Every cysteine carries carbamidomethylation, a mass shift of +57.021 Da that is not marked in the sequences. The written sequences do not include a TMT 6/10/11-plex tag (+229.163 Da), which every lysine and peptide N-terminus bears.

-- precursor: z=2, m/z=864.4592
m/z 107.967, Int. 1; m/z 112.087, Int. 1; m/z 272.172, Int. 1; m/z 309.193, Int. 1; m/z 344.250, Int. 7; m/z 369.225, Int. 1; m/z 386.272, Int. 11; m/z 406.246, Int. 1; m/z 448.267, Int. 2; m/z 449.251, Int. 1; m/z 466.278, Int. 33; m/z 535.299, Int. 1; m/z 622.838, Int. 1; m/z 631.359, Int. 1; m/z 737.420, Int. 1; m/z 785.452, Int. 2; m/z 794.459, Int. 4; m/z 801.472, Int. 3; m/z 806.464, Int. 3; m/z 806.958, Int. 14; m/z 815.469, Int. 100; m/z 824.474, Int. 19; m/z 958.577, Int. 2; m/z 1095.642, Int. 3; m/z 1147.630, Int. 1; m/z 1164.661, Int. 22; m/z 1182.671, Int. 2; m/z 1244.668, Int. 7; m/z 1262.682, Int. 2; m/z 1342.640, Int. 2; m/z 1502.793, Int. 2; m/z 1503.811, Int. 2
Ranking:
- RPPLQHHS(ph)PPPR	0.99
Mods: phosphorylation on S8
Molecular formula: C71[13C]4H120N24[15N]O20P
From protein: Serine/arginine-rich splicing factor 9 (srsf9, F1QVC6)
Position in protein: 231-242
Precursor neutral mass: 1726.904 Da
Residues whose order the peaks leave open: P2-H6, P11-R12
Fragment annotation: 272.172: y2 +PR, 369.225: y3 +P, 466.278: y4 +P, 1342.640: y11, 386.272: b1 +R, 958.577: b6, 1095.642: b7 +H, 448.267: y4-H2O, 449.251: y4-NH3, 535.299: y5-H3PO4, 1244.668: y11-H3PO4, 622.838: y11-H3PO4^2+, 1164.661: b8-H3PO4, 631.359: b9-H3PO4^2+, 815.469: precursor-H3PO4^2+, 112.087: imm R-NH3

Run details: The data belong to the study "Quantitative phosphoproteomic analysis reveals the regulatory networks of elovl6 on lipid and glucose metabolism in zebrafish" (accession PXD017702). Organism: Danio rerio. The study asks how loss of the fatty acid elongase elovl6 rewires lipid and glucose metabolism in zebrafish liver. Livers of wild-type and elovl6 knockout fish (three fish pooled per sample, three samples per genotype) were analysed by transcriptomics, TMT proteomics and TMT phosphoproteomics. These runs are high-pH fractions of one TMT-labelled, phosphopeptide-enriched pool holding both genotypes. The sample: material: liver; extract: IMAC phosphopeptide enrichment; tmt mix: wild type and elovl6 knockout livers. The digesting enzyme was trypsin. The measurements used Q Exactive Plus as the mass spectrometer and HCD for fragmentation.